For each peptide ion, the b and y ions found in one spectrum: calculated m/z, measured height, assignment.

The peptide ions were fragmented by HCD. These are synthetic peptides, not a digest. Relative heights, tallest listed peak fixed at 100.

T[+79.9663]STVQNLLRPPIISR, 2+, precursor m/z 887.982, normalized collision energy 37
175.119	24	y1
262.151	4	y2
375.235	3	y3
532.851	3	y9(2+)
585.372	3	y5
589.872	2	y10(2+)
653.901	3	y11(2+)
682.425	45	y6
703.436	3	y12(2+)
753.959	3	y13(2+)
797.475	100	y14(2+)

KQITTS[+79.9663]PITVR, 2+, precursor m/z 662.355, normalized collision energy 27
175.119	26	y1
257.161	17	b2
274.187	12	y2
370.245	37	b3
375.235	21	y3
471.293	11	b4
534.278	11	y9(2+)
572.340	9	b5
585.372	100	y5
598.308	22	y10(2+)
752.370	12	y6
853.418	21	y7
954.466	67	y8
1067.550	74	y9
1195.608	9	y10

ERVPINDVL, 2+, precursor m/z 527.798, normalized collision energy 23
132.102	13	y1
231.170	7	y2
286.151	2	b2
346.197	2	y3
355.203	2	b6(2+)
385.219	8	b3
412.717	59	b7(2+)
460.240	1	y4
462.251	27	b8(2+)
595.356	11	b5
670.377	4	y6
709.399	8	b6
769.445	1	y7
824.426	100	b7
923.495	30	b8

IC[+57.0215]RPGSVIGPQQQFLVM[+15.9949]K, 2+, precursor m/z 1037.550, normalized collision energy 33
147.113	22	y1
274.122	8	b2
294.148	100	y2
393.217	39	y3
430.223	56	b3
506.301	17	y4
583.311	7	b11(2+)
584.297	7	b5
647.340	22	b12(2+)
671.329	11	b6
711.370	27	b13(2+)
770.398	39	b7
781.428	6	y6
784.904	28	b14(2+)
841.446	9	b15(2+)
883.482	85	b8
940.503	37	b9
1037.545	5	y8
1134.598	5	y9
1165.615	25	b11
1191.619	8	y10
1293.673	18	b12
1421.732	10	b13
1568.800	10	b14
1780.953	7	b16

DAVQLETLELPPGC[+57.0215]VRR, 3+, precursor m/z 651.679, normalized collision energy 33
175.119	11	y1
187.071	37	b2
286.140	19	b3
372.700	5	y6(2+)
414.198	6	b4
421.227	36	y7(2+)
477.769	25	y8(2+)
527.282	4	b5
542.290	15	y9(2+)
598.832	13	y10(2+)
649.356	55	y11(2+)
713.877	74	y12(2+)
744.393	4	y6
770.419	100	y13(2+)
834.448	68	y14(2+)
841.446	21	y7
883.983	16	y15(2+)
954.530	4	y8
1083.573	3	y9

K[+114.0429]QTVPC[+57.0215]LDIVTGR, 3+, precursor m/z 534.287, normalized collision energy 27
175.119	3	y1
232.140	7	y2
273.174	5	y5(2+)
333.188	38	y3
334.690	3	b5(2+)
371.204	3	b2
414.705	7	b6(2+)
432.257	93	y4
471.247	4	b7(2+)
472.251	8	b3
515.771	57	y9(2+)
528.761	8	b8(2+)
545.341	51	y5
571.320	91	b4
585.303	4	b9(2+)
660.367	100	y6
668.373	9	b5
773.452	38	y7
828.403	40	b6
933.482	9	y8
941.487	5	b7
1030.535	12	y9
1056.514	32	b8

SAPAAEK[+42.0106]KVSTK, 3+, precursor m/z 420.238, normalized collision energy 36
147.113	72	y1
159.076	99	b2
248.160	46	y2
256.129	1	b3
281.682	1	y5(2+)
335.193	100	y3
366.734	40	y6(2+)
431.256	22	y7(2+)
434.261	85	y4
466.774	80	y8(2+)
502.293	81	y9(2+)
550.819	35	y10(2+)
562.356	68	y5
732.461	59	y6
861.504	43	y7
932.541	56	y8
1003.578	36	y9

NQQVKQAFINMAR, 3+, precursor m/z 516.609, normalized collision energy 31
175.119	38	y1
243.109	19	b2
246.156	8	y2
302.665	5	y5(2+)
363.698	3	b6(2+)
371.167	12	b3
376.200	3	y6(2+)
377.197	17	y3
399.217	6	b7(2+)
470.236	12	b4
491.239	100	y4
539.795	16	y9(2+)
589.329	6	y10(2+)
604.324	66	y5
653.358	13	y11(2+)
726.389	6	b6
751.392	32	y6
797.426	13	b7
822.429	30	y7
944.495	9	b8
950.488	17	y8
1078.583	4	y9

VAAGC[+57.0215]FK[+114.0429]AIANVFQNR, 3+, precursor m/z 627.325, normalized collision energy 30
171.113	48	b2
175.119	13	y1
242.150	18	b3
289.162	7	y2
299.171	5	b4
417.220	24	y3
424.722	4	y7(2+)
459.202	3	b5
564.289	100	y4
606.270	5	b6
609.308	8	b11(2+)
637.852	9	y10(2+)
663.357	32	y5
711.386	10	y11(2+)
777.400	71	y6
791.401	11	y12(2+)
848.437	80	y7
855.431	21	y14(2+)
890.949	13	y15(2+)
919.445	20	b8
961.521	28	y8
1032.558	38	y9
1217.609	6	b11

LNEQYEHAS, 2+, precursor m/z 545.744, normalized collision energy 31
228.134	69	b2
314.146	56	y3
357.177	24	b3
443.188	30	y4
606.252	67	y5
734.310	25	y6
863.353	100	y7
977.396	52	y8

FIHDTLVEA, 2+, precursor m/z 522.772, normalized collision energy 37
219.098	15	y2
318.166	3	y3
398.219	46	b3
513.246	36	b4
614.293	100	b5
727.377	90	b6
826.446	21	b7

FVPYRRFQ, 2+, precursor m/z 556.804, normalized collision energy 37
147.076	100	y1
247.144	12	b2
410.235	12	b6(2+)
433.735	60	y6(2+)
450.246	14	y3
483.269	14	y7(2+)
483.769	11	b7(2+)
769.410	14	y5
866.463	48	y6

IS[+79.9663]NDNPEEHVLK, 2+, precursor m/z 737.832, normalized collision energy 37
147.113	26	y1
260.197	25	y2
281.090	3	b2
359.265	12	y3
426.235	18	y7(2+)
483.256	4	y8(2+)
496.324	31	y4
625.367	21	y5
754.409	13	y6
851.462	100	y7
965.505	21	y8
1080.532	7	y9